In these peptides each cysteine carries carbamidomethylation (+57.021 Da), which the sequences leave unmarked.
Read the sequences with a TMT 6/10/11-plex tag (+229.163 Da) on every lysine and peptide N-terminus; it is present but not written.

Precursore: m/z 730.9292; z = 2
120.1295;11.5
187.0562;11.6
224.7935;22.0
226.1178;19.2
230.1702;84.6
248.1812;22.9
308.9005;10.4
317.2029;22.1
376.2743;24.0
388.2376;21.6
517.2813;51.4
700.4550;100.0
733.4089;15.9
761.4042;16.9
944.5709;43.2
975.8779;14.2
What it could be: {"SAEPFPQVK": 0.99}
Modifications: only the fixed ones
Elemental formula: C62[13C]8H111N13[15N]2O18
Theoretical neutral mass: 1459.8441 Da
Matched intensity: 81%
Cleavages seen: 5 of 8
Taxon: Homo sapiens
Neutral mass: 1459.844 Da
Peptide ends: one end was not made by the enzyme
Peak identities:
- 226.1178: internal PQ
- 230.1702: tag ion
- 317.2029: b1+
- 376.2743: y1+
- 388.2376: b2+
- 517.2813: b3+
- 700.4550: y4+
- 733.4089: a5+
- 761.4042: b5+
- 944.5709: y6+

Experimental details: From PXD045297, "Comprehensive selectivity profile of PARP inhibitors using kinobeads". The sample material stems from Homo sapiens. The protein sample was treated with trypsin for digestion.